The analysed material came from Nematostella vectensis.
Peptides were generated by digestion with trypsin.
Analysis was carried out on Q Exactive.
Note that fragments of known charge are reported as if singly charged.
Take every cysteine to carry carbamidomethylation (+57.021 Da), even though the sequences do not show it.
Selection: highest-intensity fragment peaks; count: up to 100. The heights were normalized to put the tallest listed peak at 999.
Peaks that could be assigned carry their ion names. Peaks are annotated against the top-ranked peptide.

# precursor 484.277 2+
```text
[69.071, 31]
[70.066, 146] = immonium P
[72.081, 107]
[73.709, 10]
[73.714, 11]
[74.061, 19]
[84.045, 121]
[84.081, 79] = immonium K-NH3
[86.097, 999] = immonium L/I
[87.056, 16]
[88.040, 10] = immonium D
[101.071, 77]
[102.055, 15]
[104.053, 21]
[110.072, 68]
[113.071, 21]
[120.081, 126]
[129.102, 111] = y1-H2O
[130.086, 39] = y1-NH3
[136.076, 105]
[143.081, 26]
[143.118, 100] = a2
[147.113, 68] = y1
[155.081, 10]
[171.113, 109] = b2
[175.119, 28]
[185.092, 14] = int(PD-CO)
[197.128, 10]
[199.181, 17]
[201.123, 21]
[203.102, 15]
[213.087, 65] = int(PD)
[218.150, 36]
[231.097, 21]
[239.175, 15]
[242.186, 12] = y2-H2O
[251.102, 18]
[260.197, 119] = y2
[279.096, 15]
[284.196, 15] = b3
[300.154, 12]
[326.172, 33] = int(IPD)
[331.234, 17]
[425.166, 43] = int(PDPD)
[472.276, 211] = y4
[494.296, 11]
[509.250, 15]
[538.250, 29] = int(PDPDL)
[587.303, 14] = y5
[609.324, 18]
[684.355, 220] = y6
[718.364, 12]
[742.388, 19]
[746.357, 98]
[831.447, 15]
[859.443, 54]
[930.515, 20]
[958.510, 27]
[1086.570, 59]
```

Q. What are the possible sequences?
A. GLIPDPDLK [99%]

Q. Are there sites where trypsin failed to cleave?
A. None.